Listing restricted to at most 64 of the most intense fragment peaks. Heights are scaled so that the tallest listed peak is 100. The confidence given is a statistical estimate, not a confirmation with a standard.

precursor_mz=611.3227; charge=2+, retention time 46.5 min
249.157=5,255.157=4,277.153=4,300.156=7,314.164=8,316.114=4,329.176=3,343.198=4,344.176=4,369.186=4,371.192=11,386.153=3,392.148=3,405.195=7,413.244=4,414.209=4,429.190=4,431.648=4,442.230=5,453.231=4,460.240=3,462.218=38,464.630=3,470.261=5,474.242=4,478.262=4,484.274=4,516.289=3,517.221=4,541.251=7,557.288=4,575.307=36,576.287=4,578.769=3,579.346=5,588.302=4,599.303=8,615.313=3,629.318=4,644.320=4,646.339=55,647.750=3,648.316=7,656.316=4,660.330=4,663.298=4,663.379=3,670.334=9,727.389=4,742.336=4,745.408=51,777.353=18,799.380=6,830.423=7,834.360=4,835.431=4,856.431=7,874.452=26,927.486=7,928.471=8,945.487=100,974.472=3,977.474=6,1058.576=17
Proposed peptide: YLAEVALGEEK - 99%
Modified residues: none; Chemical formula: C55H88N12O19; Calculated monoisotopic mass: 1220.6289 Da; Explained intensity: 64%; Bond coverage: 8 of 10; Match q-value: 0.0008; Neutral mass: 1220.631 Da; Order taken from the database: E9-K11
Annotated peaks: 405.195 y3 | 462.218 y4 | 575.307 y5 | 646.339 y6 | 745.408 y7 | 874.452 y8 | 945.487 y9 | 1058.576 y10 | 277.153 b2 | 557.288 y5-H2O | 727.389 y7-H2O | 856.431 y8-H2O | 927.486 y9-H2O | 928.471 b9-H2O | 249.157 a2 | 300.156 int. AEV | 316.114 int. GEE | 371.192 int. AEVA

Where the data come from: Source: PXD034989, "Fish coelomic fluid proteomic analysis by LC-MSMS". The protease used was trypsin. Instrument of acquisition: timsTOF Pro.